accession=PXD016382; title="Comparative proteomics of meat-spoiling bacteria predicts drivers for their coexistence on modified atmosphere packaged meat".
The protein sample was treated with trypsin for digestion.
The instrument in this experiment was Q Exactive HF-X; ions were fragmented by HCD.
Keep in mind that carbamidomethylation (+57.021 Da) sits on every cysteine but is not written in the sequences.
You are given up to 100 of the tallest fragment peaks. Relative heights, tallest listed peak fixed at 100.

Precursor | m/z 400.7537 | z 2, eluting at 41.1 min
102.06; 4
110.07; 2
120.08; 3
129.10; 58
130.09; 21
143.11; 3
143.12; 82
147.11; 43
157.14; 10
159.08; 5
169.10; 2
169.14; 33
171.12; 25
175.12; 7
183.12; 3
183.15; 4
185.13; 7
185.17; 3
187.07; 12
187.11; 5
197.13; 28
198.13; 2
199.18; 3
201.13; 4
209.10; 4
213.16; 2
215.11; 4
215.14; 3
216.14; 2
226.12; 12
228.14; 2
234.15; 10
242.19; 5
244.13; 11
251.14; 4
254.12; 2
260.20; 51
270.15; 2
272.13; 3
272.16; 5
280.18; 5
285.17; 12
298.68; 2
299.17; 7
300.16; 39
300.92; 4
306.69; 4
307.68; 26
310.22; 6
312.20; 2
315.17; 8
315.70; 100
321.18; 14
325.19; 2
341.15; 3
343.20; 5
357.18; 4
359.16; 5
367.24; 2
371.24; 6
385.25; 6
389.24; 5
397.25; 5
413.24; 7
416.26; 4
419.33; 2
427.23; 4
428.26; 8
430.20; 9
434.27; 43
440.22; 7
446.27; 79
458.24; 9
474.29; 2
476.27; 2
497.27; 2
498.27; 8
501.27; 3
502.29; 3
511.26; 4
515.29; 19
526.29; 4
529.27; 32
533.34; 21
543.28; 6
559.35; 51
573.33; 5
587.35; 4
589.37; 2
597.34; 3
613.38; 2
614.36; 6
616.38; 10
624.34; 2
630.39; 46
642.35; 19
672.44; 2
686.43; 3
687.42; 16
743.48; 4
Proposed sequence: GIPVLSSK
Est. probability: 0.99
Modified residues: none | Formula: C36H65N9O11 | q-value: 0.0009 | Protein's organism: Brochothrix thermosphacta | Precursor neutral mass: 799.493 Da | Residues the ladder does not order: none
Annotated peaks:
315.70 y6 2+
143.12 a2
129.10 y1-H2O
630.39 y6
434.27 y4
147.11 y1
171.12 b2
533.34 y5
130.09 y1-NH3
321.18 y3
234.15 y2
310.22 int(IPV)
397.25 int(PVLS)
416.26 y4-H2O
743.48 y7
306.69 y6-H2O 2+
367.24 b4
216.14 y2-H2O
Likely co-fragmented peptide: VDKDAIIGEIK [z=3] - b2 215.11, y2 260.20, b3 343.20, y3 389.24, y4 446.27, b5 529.27, y5 559.35, b6 642.35, y6 672.44